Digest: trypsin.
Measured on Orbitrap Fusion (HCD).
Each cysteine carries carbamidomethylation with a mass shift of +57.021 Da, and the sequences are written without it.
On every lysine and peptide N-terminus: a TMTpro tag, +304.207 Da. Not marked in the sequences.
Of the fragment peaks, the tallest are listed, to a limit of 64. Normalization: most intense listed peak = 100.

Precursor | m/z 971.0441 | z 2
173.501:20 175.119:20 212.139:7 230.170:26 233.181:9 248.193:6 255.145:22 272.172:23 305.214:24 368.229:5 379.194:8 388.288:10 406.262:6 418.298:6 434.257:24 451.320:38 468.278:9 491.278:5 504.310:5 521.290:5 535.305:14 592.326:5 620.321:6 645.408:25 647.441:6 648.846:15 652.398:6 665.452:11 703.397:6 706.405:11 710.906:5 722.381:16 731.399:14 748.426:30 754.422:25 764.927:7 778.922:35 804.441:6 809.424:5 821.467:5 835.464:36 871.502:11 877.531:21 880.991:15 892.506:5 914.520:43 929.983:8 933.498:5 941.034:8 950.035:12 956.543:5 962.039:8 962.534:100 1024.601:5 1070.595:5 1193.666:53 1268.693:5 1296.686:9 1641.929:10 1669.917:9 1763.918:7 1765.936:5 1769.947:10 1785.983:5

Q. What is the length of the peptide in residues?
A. Its length is 14 residues.

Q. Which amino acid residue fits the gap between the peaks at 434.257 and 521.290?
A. The gap amounts to 87.033; the matching residue is serine (S) at residue mass 87.032.

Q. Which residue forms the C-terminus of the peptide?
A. The residue is arginine (R).

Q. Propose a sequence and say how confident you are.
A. ESARPPQPEFLLPR
Conf.: secure

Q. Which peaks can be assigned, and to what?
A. 175.119 is y1; 255.145 is y2-NH3; 272.172 is y2; 305.214 is cleaved tag; 368.229 is y3-NH3; 406.262 is a1; 434.257 is b1; 491.278 is y8-H2O^2+; 521.290 is b2; 592.326 is b3; 645.408 is y5; 648.846 is b9^2+; 710.906 is y12^2+; 722.381 is b10^2+; 731.399 is b4-NH3; 748.426 is b4; 754.422 is y13^2+; 778.922 is b11^2+; 835.464 is b12^2+; 871.502 is y7; 962.039 is parent-H2O^2+; 962.534 is parent-NH3^2+; 1070.595 is b7; 1193.666 is y10; 1268.693 is a9; 1296.686 is b9; 1641.929 is a12; 1669.917 is b12